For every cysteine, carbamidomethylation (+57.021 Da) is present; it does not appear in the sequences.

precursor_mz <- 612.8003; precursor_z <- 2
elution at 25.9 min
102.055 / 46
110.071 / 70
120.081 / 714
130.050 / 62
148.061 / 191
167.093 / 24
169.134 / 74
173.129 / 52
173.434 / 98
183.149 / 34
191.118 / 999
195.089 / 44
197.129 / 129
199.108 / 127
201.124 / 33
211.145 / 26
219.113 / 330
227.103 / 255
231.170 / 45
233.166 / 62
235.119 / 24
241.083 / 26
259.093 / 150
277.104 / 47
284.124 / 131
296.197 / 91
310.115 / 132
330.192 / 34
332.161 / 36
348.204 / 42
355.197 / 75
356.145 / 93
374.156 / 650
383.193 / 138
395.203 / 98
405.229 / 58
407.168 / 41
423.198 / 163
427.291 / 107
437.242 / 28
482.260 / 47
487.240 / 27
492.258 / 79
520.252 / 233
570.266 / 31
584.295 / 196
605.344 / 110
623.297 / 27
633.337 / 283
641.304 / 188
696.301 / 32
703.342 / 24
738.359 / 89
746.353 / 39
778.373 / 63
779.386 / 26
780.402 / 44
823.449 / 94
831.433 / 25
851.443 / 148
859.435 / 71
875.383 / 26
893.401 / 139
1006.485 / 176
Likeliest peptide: AFLDGHPLPEE
Estimated confidence: secure, 99%
Mods: none | Monoisotopic mass: 1223.5823 Da | Precursor mass error: +3.1 ppm | Share of listed intensity explained: 70% | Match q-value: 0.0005 | Observed mass: 1223.586 Da | Termini: one end was not made by the enzyme
Matched peaks: imm(E) 102.055 | imm(H) 110.071 | imm(F) 120.081 | y1-H2O 130.050 | y1 148.061 | internal-GH-CO 167.093 | internal-PL-CO 183.149 | a2 191.118 | internal-GH 195.089 | internal-PE-CO 199.108 | internal-PL 211.145 | b2 219.113 | internal-PE 227.103 | internal-HP 235.119 | y2-H2O 259.093 | y2 277.104 | internal-DGH 310.115 | internal-HPL 348.204 | y3-H2O 356.145 | y3 374.156 | internal-DGHP 407.168 | internal-LDGH 423.198 | internal-PLPE 437.242 | y4 487.240 | y5 584.295 | b6-H2O 623.297 | b6 641.304 | y6-H2O 703.342 | b7 738.359 | y7 778.373 | a8 823.449 | b8 851.443 | y8-H2O 875.383 | y8 893.401 | y9 1006.485

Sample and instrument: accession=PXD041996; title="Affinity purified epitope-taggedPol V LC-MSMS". Biological source: Arabidopsis thaliana. RNA polymerase V was affinity purified from an Arabidopsis thaliana T87 cell line stably expressing FLAG-tagged NRPE1 and analysed by LC-MS/MS to confirm its subunit composition, supporting a cryo-EM structure of the Pol V elongation complex bound to KTF1. A single run was acquired. Experimental condition: strain: T87 cell line; material: cultured cells; genotype: stably expressing 3xFLAG-10xHis-NRPE1 and GFP; extract: anti-FLAG affinity purified Pol V complex; medium: JPL3 medium. Digested with trypsin. Instrument and fragmentation method: Q Exactive, HCD.